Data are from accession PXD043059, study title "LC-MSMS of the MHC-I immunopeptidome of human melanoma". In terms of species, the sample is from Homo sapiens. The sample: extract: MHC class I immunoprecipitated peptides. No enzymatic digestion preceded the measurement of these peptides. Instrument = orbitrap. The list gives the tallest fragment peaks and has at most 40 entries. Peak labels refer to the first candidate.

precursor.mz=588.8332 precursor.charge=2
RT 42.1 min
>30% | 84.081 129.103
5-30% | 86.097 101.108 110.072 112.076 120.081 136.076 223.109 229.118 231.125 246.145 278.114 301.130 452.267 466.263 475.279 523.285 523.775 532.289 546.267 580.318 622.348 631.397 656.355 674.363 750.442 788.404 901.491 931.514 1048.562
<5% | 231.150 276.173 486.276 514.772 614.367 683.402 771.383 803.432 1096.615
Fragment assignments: [(246.15, "y(2)"), (546.27, "y(4)"), (674.36, "y(5)"), (788.40, "y(6)"), (901.49, "y(7)"), (1048.56, "y(8)"), (276.17, "b(2)"), (631.40, "b(5)"), (931.51, "b(7)"), (466.26, "b(7)++"), (523.29, "b(8)++"), (229.12, "y(2)-NH3"), (771.38, "y(6)-NH3"), (486.28, "b(4)-NH3"), (614.37, "b(5)-NH3"), (750.44, "b(6)-H2O"), (514.77, "b(8)-NH3++"), (101.11, "a(1)"), (580.32, "precursor-NH3++"), (84.08, "K-NH3 immonium"), (86.10, "L/I immonium"), (110.07, "H immonium"), (120.08, "F immonium"), (136.08, "Y immonium")]
Proposed sequence: KFLNKHYNL
P(correct): 99%
Other candidates: none
Modifications: none
Elemental formula: C56H85N15O13
Cleavages seen: 7 of 8
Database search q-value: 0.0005
From protein: Alpha-tubulin N-acetyltransferase 1 (ATAT1, Q5SQI0)